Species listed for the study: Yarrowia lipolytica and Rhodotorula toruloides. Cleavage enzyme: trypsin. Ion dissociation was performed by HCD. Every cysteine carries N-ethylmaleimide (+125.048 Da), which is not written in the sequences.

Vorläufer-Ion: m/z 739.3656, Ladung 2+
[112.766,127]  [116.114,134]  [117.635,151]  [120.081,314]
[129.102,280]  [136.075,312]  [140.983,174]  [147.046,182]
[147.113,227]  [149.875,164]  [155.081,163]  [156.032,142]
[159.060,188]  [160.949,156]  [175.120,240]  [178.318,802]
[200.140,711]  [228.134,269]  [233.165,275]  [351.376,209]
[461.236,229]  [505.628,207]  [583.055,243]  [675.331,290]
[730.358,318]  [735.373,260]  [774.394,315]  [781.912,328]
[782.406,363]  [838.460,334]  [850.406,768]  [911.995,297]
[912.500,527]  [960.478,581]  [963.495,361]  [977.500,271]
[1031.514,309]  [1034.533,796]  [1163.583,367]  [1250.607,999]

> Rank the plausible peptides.
NLSEAIDNAFIDR
ID confidence: 99%

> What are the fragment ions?
ion	m/z
immonium F	120.081
y1	175.120
a2	200.140
b2	228.134
prec-H2O 2+	730.358
y6	735.373
y7	850.406
y8	963.495
y9	1034.533
y10	1163.583
y11	1250.607

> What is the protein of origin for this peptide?
RHTO0S10e02982g1_1 (RHTO0S_10e02982g, A0A061BAJ0, Rhodotorula toruloides), residues 410 to 422; the same sequence is also encoded elsewhere (other genes: 1).

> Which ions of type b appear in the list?
b2.

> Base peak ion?
The annotation at m/z 1250.607 is y11, which stands for the last 11 residues (SEAIDNAFIDR), charge 1+.

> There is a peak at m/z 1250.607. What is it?
m/z 1250.607: y11, the last 11 residues (SEAIDNAFIDR), charge 1+.